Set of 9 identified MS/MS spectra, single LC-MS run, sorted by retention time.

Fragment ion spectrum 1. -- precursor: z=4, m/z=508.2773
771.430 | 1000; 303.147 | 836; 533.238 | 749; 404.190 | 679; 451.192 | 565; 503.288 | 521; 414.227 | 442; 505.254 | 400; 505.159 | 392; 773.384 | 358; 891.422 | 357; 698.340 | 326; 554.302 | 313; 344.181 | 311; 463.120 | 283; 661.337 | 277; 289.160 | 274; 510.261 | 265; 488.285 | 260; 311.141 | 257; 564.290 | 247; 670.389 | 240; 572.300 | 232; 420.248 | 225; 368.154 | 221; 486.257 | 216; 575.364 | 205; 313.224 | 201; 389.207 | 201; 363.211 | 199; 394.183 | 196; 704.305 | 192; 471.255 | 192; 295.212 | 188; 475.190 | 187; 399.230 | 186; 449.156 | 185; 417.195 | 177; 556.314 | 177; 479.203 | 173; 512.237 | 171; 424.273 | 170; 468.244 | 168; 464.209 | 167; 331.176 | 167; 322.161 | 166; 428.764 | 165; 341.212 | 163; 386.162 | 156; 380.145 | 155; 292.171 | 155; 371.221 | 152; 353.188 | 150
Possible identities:
1. AKLKGDGTIAAITEKETHF (prob. 0.90)
Explained peaks: y2 at 303.15, y3 at 404.19, y4 at 533.24, y5 at 661.34, y7 at 891.42, b3 at 313.22, b7 at 670.39, b8 at 771.43, y5-H2O^2 at 322.16, b3-H2O at 295.21, ITE internal at 344.18, ETH internal at 368.15

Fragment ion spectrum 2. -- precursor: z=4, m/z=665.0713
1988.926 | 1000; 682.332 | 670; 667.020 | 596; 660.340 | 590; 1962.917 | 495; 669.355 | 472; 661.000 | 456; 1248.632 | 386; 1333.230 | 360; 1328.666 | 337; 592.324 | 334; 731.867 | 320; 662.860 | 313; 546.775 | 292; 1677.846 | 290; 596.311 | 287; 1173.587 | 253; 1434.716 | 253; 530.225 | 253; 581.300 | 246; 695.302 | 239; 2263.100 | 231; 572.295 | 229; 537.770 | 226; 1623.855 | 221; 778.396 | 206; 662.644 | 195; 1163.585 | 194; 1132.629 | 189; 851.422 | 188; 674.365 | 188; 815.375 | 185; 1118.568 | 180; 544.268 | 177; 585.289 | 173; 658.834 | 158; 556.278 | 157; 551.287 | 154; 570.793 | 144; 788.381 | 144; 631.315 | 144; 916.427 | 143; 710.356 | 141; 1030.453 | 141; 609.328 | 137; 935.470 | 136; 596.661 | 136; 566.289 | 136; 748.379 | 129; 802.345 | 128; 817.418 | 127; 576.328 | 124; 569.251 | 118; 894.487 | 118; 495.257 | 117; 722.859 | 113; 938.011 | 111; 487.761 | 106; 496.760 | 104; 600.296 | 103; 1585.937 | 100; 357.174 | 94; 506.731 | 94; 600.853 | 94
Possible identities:
1. IYSHYKQATVGDVNTERPGM[Oxidation]LDF (prob. 0.85)
2. IYSHYKQATVGDVNTERP[Oxidation]GMLDF (prob. 0.05)
The doubt is over which residue is modified.
Explained peaks (best match): y6 at 695.30, b9^2 at 546.78, b10^2 at 596.31, b11 at 1248.63, b12^2 at 682.33, b13^2 at 731.87, b9-H2O^2 at 537.77, b10-H2O at 1173.59, b13-H2O^2 at 722.86, PGM[Oxidation]LD internal at 530.23

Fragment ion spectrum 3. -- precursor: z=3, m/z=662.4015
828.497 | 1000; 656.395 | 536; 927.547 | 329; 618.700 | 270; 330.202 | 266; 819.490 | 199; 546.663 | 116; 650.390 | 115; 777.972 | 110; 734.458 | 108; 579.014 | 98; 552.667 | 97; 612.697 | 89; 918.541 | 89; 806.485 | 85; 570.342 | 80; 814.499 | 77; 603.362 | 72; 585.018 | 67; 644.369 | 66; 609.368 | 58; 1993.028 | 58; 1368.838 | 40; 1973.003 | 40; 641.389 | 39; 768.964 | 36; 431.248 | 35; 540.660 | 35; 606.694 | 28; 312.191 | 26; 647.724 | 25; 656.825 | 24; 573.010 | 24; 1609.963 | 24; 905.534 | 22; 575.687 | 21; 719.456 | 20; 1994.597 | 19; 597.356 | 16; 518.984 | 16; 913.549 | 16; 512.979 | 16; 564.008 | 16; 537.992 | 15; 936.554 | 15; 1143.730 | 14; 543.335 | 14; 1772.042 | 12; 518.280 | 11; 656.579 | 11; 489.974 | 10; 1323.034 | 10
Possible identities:
1. ILVRYTKRLPQVSTPTL (prob. 0.90)
Explained peaks: y3 at 330.20, y4 at 431.25, y5 at 518.28, y16^2 at 936.55, b9 at 1143.73, b11 at 1368.84, b12^2 at 734.46, b13^2 at 777.97, b14^2 at 828.50, b16^2 at 927.55, y3-H2O at 312.19, b13-H2O^2 at 768.96, b14-H2O^2 at 819.49, b16-H2O^2 at 918.54, precursor-H2O^3 at 656.40

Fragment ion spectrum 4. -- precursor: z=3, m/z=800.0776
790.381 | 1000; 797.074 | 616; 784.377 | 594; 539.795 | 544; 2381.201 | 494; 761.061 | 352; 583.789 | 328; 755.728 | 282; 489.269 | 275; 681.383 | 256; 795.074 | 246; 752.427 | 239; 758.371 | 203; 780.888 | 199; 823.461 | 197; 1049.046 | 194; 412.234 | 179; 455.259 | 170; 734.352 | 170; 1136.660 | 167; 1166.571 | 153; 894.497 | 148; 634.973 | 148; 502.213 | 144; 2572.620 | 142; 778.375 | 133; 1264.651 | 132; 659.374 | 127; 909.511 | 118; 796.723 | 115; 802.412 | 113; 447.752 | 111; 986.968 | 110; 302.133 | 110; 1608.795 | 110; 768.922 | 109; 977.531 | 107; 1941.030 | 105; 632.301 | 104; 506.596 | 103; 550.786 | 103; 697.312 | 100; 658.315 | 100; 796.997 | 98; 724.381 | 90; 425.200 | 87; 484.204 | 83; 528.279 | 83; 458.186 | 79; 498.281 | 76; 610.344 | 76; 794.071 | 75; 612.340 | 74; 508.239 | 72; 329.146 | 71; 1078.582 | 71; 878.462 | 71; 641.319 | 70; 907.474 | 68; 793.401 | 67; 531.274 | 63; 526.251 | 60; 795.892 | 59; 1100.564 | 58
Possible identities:
1. [Acetyl]-SQAEFEKAAEEVKHLKTKPAD (prob. 0.90)
Explained peaks: y3 at 302.13, y5 at 531.27, y6 at 659.37, y8 at 909.51, y8^2 at 455.26, y14^2 at 768.92, y17 at 1941.03, b3 at 329.15, b4 at 458.19, b18^2 at 1049.05, precursor-H2O^3 at 794.07

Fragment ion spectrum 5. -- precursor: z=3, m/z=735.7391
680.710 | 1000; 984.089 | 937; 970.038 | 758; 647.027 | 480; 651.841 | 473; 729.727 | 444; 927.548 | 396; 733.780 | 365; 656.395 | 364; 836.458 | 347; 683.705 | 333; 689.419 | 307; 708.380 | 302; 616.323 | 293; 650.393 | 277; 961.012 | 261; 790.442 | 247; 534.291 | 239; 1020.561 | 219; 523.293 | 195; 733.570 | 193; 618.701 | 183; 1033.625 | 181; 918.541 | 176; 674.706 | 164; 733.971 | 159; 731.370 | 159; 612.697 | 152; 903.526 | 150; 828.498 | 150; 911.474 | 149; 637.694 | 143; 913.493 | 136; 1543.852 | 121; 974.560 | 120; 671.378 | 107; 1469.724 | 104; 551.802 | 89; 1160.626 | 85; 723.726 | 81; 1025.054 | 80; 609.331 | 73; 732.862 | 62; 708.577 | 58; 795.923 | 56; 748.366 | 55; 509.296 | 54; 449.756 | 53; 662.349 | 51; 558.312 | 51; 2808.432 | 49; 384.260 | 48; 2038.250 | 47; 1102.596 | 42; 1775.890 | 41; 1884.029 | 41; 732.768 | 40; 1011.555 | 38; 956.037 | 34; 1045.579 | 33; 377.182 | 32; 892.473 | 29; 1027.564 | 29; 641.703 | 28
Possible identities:
1. GVKVERQTFGEAIKQPGITF (prob. 0.99)
Explained peaks: y5 at 534.29, y6 at 662.35, y7 at 790.44, y8 at 903.53, y9 at 974.56, y11 at 1160.63, y16^2 at 911.47, y17^2 at 961.01, y18^2 at 1025.05, y18^3 at 683.71, b4 at 384.26, b8^2 at 449.76, b9 at 1045.58, b9^2 at 523.29, b10 at 1102.60, b10^2 at 551.80, b11^2 at 616.32, b12^2 at 651.84, b13^2 at 708.38, b14 at 1543.85, b15^2 at 836.46, b17^2 at 913.49, b18^2 at 970.04, b19^2 at 1020.56, b9-H2O at 1027.56, b19-H2O^2 at 1011.56, precursor-H2O^3 at 729.73, QTF internal at 377.18

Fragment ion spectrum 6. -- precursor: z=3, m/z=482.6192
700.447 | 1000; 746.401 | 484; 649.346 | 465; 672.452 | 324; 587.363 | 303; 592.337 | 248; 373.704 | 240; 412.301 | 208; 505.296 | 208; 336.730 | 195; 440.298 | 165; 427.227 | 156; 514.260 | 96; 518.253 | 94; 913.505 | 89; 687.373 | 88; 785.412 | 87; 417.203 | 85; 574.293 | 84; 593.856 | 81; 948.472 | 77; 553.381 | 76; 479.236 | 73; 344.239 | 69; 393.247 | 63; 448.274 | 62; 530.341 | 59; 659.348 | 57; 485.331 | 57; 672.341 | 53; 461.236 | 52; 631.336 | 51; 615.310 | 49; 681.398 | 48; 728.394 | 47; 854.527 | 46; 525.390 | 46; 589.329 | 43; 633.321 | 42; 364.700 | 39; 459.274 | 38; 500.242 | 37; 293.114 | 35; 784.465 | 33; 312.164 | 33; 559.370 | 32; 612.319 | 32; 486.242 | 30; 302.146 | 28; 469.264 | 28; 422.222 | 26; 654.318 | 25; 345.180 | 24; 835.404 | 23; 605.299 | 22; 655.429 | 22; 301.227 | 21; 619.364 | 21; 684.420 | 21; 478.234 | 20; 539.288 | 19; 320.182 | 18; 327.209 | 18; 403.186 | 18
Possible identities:
1. FILRGLPGSGKSTL (prob. 0.99)
Explained peaks: y3 at 320.18, y4 at 448.27, y5 at 505.30, y7 at 649.35, y8 at 746.40, y8^2 at 373.70, b4 at 530.34, b5 at 587.36, b6 at 700.45, b8 at 854.53, y7-H2O at 631.34, y8-H2O at 728.39, y8-H2O^2 at 364.70, a5 at 559.37, a6 at 672.45, PGSGK internal at 427.23, ILRG internal at 440.30, PGSGKS internal at 514.26

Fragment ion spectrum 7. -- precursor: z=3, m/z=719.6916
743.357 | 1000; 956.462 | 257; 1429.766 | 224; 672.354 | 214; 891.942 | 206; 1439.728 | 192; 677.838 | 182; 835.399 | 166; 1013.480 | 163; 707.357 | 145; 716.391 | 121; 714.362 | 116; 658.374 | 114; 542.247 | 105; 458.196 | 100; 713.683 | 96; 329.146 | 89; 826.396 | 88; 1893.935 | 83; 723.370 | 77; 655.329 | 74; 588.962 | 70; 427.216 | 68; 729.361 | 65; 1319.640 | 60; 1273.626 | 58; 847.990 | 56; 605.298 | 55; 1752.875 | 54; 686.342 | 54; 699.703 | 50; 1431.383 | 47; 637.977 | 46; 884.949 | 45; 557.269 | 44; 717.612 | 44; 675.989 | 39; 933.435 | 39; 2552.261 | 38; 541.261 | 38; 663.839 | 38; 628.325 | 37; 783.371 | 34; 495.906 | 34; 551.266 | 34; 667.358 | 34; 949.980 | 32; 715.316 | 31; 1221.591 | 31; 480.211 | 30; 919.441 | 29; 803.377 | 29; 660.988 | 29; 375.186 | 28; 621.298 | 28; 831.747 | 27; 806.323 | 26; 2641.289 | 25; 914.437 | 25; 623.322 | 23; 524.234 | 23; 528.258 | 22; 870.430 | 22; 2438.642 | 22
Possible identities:
1. SVRRSYSSSSGSLMPSLENL (prob. 0.90)
Explained peaks: y3 at 375.19, y6 at 672.35, b12^2 at 621.30, b13^2 at 677.84, b14^2 at 743.36, b16^2 at 835.40, b17^2 at 891.94, b18^2 at 956.46, b19^2 at 1013.48, y6-NH3 at 655.33, b15-NH3^2 at 783.37, b16-H2O^2 at 826.40, precursor-H2O^3 at 713.68, PSLE internal at 427.22, PSLEN internal at 541.26

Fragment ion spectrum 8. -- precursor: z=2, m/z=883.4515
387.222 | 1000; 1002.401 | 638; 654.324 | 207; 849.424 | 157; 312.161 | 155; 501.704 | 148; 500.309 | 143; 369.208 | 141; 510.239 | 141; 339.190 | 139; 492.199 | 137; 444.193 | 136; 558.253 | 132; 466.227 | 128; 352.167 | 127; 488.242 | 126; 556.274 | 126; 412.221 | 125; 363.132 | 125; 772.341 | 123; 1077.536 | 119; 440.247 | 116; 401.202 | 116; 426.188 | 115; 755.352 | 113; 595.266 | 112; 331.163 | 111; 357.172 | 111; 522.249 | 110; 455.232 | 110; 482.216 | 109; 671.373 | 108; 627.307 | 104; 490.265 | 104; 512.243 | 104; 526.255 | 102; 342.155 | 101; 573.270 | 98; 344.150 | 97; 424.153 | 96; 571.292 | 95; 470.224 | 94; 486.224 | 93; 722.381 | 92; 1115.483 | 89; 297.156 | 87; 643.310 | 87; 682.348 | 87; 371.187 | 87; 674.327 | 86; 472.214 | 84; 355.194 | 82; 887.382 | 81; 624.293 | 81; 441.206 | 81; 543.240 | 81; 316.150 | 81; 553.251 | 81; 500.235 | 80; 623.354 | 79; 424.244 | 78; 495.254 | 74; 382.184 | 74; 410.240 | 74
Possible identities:
1. DALTKAADHLDDLPSAL (prob. 0.90)
Explained peaks: y4 at 387.22, y5 at 500.31, b4 at 401.20, b7 at 671.37, y4-H2O at 369.21, y10-H2O at 1077.54

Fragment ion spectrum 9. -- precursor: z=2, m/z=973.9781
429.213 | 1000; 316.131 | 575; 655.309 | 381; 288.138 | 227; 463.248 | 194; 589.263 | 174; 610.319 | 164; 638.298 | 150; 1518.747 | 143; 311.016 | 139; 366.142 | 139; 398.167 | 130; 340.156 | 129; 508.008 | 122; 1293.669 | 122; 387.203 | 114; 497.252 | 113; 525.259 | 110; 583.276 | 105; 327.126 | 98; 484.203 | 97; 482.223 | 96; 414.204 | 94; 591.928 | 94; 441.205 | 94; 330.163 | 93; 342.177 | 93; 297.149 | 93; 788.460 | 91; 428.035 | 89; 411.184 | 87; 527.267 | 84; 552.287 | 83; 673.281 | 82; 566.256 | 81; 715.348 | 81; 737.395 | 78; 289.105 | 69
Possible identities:
1. WELPEPQESLQKAASSF (prob. 0.90)
Explained peaks: y3 at 340.16, y4 at 411.18, y5 at 482.22, y6 at 610.32, y14 at 1518.75, b2 at 316.13, b3 at 429.21, b5 at 655.31, y10-H2O^2 at 525.26, a2 at 288.14, EPQE internal at 484.20

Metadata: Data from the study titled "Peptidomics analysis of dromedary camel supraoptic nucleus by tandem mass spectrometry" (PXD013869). The sample was taken from Camelus dromedarius. Sample details: run type: fraction series; material: supraoptic nucleus; setting: winter; extract: aqueous 2,5-dihydroxybenzoic acid extract, C18 HPLC fraction. No protease was used to prepare these peptides. The instrument was impact HD.